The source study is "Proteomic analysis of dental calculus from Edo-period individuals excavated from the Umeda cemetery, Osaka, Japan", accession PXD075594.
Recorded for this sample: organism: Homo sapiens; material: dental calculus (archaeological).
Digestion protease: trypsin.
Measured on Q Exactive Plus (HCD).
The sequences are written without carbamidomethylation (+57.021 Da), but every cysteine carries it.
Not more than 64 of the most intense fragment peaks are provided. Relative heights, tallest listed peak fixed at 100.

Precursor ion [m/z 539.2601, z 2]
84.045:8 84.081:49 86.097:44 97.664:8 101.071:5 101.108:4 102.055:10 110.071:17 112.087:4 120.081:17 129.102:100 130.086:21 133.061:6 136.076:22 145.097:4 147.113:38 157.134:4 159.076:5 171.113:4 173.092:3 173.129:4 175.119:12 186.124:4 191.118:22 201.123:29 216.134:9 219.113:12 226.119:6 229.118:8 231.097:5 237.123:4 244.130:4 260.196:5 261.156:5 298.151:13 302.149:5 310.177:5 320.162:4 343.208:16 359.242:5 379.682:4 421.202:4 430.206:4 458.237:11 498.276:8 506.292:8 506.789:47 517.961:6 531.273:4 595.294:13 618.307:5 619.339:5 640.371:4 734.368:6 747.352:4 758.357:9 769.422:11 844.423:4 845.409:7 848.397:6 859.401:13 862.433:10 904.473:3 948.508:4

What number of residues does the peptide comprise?
Peptide length = 9 residues.

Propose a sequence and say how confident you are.
AFTYHDAPR
Conf.: almost certain, 99%

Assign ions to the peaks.
110.07: immonium H; 112.09: immonium R-17; 120.08: immonium F; 136.08: immonium Y; 175.12: y1; 191.12: a2; 219.11: b2; 298.15: y5(2+); 302.15: b3-18; 320.16: b3; 343.21: y3; 379.68: y6(2+); 421.20: y7-18(2+); 430.21: y7(2+); 458.24: y4; 595.29: y5; 758.36: y6; 859.40: y7

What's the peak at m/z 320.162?
mz=320.162; ion=b3; description=the first 3 residues (AFT), charge 1+

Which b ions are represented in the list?
b2 and b3.